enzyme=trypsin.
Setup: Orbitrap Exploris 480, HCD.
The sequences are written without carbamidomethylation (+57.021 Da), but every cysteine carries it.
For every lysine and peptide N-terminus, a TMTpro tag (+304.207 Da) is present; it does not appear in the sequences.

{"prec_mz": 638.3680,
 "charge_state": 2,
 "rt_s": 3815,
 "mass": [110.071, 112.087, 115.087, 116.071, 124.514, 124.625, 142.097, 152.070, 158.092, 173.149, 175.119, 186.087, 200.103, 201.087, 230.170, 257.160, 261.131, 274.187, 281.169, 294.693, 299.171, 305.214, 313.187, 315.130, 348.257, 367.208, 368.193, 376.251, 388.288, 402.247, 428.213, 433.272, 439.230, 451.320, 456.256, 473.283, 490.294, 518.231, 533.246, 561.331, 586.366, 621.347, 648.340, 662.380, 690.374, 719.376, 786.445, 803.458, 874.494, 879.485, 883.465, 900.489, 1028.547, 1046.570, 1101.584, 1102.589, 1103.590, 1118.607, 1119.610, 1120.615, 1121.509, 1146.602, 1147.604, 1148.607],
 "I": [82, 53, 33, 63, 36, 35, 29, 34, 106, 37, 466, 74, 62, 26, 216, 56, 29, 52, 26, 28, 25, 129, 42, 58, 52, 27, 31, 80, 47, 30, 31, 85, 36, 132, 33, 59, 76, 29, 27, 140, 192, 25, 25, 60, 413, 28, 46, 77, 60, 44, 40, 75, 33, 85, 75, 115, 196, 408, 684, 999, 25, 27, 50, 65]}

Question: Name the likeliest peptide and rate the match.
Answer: ANAEIAQVR - 99%

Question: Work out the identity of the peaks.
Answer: 175.119 y1 | 690.374 b4 | 586.366 y5 | 561.331 b3 | 305.214 tag ion | 158.092 y1-NH3 | 376.251 b1 | 803.458 b5 | 490.294 b2 | 900.489 y8 | 874.494 b6 | 662.380 a4 | 473.283 y4 | 315.130 int. NAE | 257.160 y2-NH3 | 112.087 Imm-R-NH3 | 274.187 y2 | 348.257 a1 | 786.445 y7 | 313.187 int. IAQ | 883.465 y8-NH3 | 456.256 y4-NH3 | 428.213 int. NAEI | 402.247 y3 | 299.171 int. AQV

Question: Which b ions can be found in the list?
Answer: b1, b2, b3, b4, b5 and b6.

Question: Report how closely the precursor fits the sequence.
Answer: The m/z should be 638.3706 in theory, so the error is -4.1 ppm.